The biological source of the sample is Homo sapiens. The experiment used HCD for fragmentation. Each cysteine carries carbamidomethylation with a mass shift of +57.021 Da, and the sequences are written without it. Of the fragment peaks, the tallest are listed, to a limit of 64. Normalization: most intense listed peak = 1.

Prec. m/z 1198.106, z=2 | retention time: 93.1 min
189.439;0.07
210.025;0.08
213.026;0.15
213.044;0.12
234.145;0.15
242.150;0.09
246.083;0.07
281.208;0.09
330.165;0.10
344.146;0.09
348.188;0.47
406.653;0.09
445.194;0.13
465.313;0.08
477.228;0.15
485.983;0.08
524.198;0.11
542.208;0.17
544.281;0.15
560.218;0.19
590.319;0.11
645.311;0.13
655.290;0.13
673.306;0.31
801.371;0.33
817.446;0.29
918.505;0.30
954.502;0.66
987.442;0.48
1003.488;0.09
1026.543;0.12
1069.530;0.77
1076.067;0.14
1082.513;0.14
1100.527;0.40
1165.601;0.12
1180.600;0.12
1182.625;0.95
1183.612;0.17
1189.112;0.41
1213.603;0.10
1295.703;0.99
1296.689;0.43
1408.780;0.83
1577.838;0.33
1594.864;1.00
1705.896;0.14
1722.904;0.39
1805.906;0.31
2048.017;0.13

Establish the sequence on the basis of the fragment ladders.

Precursor m/z = 1198.106, charge = 2+, neutral mass = 2394.197 Da.

From a start of water plus a proton (19.018), the y ions read from the C-terminal end:
y2 234.145: +215.127 = a gap (could be K + S, in either order)
y3 348.188: +114.043 = N
y4 477.228: +129.040 = E
y5 590.319: +113.091 = L/I
y7 817.446: +227.127 = a gap (could be A + R, or L/I + N, or Q + V, in either order)
y8 954.502: +137.056 = H
y9 1069.530: +115.028 = D
y10 1182.625: +113.095 = L/I
y11 1295.703: +113.078 = L/I
y12 1408.780: +113.077 = L/I
y13 1594.864: +186.084 = W
y14 1722.904: +128.040 = Q
How far from the last y ion to MH+? 672.30 = an unassigned stretch

The b series is read from the N-terminus and starts from a proton (1.007):
b? 344.146: +343.139 = an unassigned stretch
b? 445.194: +101.048 = T
b? 560.218: +115.024 = D
b? 673.306: +113.088 = L/I
b? 801.371: +128.065 = Q
b? 987.442: +186.071 = W
b? 1100.527: +113.085 = L/I
b? 1213.603: +113.076 = L/I
b? 1805.906: +592.303 = an unassigned stretch
b? 2048.017: +242.111 = a gap (could be E + L/I, or N + Q, in either order)
Beyond the last b ion, up to the whole peptide (MH+, less water): 329.18 = an unassigned stretch

What the steps support is [343.139]TDLQWLLLDH[227.127]LEN[215.127]; they leave the rest open. Read L as L or I.

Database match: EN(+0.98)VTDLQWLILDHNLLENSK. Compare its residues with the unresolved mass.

Gap 343.139 -> EN(+0.98)V (343.138)
Gap 227.127 -> NL (227.127)
Gap 215.127 -> SK (215.127)
Its calculated mass is 2394.207 Da, and the precursor gives 2394.197.

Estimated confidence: 99%
What each peak is: 234.15 (y2), 348.19 (y3), 477.23 (y4), 590.32 (y5), 817.45 (y7), 954.50 (y8), 1069.53 (y9), 1182.63 (y10), 1295.70 (y11), 1408.78 (y12), 1594.86 (y13), 1722.90 (y14), 918.51 (y15++), 1026.54 (y17++), 1076.07 (y18++), 344.15 (b3), 445.19 (b4), 560.22 (b5), 673.31 (b6), 801.37 (b7), 987.44 (b8), 1100.53 (b9), 1213.60 (b10), 1805.91 (b15), 2048.02 (b17), 1165.60 (y10-NH3), 1577.84 (y13-NH3), 1705.90 (y14-NH3), 542.21 (b5-H2O), 655.29 (b6-H2O), 1082.51 (b9-H2O), 645.31 (a6), 1189.11 (p-H2O++), 242.15 (int LQ), 330.17 (int TDL)